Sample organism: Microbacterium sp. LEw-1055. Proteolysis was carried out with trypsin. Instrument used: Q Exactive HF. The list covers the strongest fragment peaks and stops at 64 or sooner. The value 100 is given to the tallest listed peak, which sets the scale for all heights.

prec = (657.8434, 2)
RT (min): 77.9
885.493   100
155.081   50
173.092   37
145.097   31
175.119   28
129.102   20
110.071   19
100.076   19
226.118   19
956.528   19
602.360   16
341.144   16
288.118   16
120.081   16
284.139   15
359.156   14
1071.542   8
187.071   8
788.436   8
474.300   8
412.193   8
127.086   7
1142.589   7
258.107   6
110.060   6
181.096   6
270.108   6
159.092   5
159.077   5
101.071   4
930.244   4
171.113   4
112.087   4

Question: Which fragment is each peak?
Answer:
m/z 175.119: y1 +R
m/z 474.300: y4 +SVL
m/z 602.360: y5 +Q
m/z 788.436: y6 +W
m/z 885.493: y7 +P
m/z 956.528: y8 +A
m/z 1071.542: y9 +D
m/z 1142.589: y10 +A
m/z 173.092: b2 +AT
m/z 359.156: b4 +AD
m/z 155.081: b2-H2O
m/z 226.118: b3-H2O
m/z 341.144: b4-H2O
m/z 145.097: a2
m/z 159.077: AD-CO internal
m/z 187.071: AD internal
m/z 258.107: ADA internal
m/z 270.108: TAD-H2O internal
m/z 284.139: PW internal
m/z 288.118: TAD internal
m/z 101.071: Q immonium
m/z 112.087: R-NH3 immonium
m/z 159.092: W immonium

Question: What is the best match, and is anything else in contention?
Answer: ATADAPWQSVLR, probability 99%

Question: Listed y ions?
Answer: y1, y4, y5, y6, y7, y8, y9 and y10.

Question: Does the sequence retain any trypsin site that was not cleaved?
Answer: It has none.

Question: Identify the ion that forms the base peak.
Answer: The peak at m/z 885.493 is y7: the last 7 residues (PWQSVLR), charge 1+.